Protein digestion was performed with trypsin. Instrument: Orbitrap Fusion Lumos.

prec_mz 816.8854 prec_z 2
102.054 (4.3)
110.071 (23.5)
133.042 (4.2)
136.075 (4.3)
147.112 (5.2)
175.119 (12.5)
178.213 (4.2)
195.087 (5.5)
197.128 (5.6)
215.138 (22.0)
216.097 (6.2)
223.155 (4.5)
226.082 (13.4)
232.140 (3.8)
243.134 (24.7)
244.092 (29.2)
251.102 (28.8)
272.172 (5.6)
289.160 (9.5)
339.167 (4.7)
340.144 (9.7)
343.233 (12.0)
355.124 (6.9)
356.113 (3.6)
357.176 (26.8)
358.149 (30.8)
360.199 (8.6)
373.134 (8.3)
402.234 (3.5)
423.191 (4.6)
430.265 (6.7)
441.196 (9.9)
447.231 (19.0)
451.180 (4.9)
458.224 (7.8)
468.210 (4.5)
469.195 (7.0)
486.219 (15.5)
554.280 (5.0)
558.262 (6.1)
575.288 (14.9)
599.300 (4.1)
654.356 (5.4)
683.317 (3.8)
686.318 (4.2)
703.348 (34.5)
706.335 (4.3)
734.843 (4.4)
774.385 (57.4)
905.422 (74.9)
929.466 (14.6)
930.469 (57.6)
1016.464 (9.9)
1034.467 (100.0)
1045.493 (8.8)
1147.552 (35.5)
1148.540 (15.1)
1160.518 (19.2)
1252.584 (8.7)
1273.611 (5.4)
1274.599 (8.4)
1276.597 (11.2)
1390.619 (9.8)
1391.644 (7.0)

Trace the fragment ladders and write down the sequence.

Precursor m/z 816.8854 at 2+ works out to 1631.756 Da neutral mass.

y ladder as read from the C-terminus, with water plus a proton (19.018) as the base:
y1 175.119: +156.101 = R
y2 232.140: +57.021 = G
y3 289.160: +57.020 = G
y4 360.199: +71.039 = A
y5 447.231: +87.032 = S
y6 575.288: +128.057 = Q
y7 703.348: +128.060 = Q
y8 774.385: +71.037 = A
y9 905.422: +131.037 = M
y10 1034.467: +129.045 = E
y11 1147.552: +113.085 = L/I
y12 1276.597: +129.045 = E
MH+ exceeds the last y ion by 356.17, corresponding to a gap, left open

From a start of one proton (1.007), the b ions read from the N-terminal end:
b2 243.134: +242.127 = a gap that may be E + L/I, or K + N (this step gives no order)
b3 357.176: +114.042 = N
b4 486.219: +129.043 = E
b5 599.300: +113.081 = L/I

Together the steps give [gap 242.127]NELEMAQQSAGGR, with each open stretch written as its mass. Read L as L or I.

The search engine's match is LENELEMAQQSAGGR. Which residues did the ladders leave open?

The gap of 242.127 is LE, calculated 242.127.
The peptide's calculated mass is 1631.757 Da.

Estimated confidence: confident
Explained peaks: [(1034.467, "y10"), (905.422, "y9"), (774.385, "y8"), (1147.552, "y11"), (703.348, "y7"), (244.092, "internal EN"), (357.176, "b3"), (243.134, "b2"), (215.138, "a2"), (447.231, "y5"), (486.219, "b4"), (575.288, "y6"), (226.082, "internal EN-H2O"), (175.119, "y1"), (1276.597, "y12"), (1016.464, "y10-H2O"), (289.160, "y3"), (360.199, "y4"), (373.134, "internal ENE"), (458.224, "a4"), (469.195, "b4-NH3"), (355.124, "internal ENE-H2O"), (216.097, "internal QS"), (558.262, "y6-NH3"), (339.167, "b3-H2O"), (468.210, "b4-H2O"), (102.054, "E immonium"), (686.318, "y7-NH3"), (599.300, "b5"), (232.140, "y2")]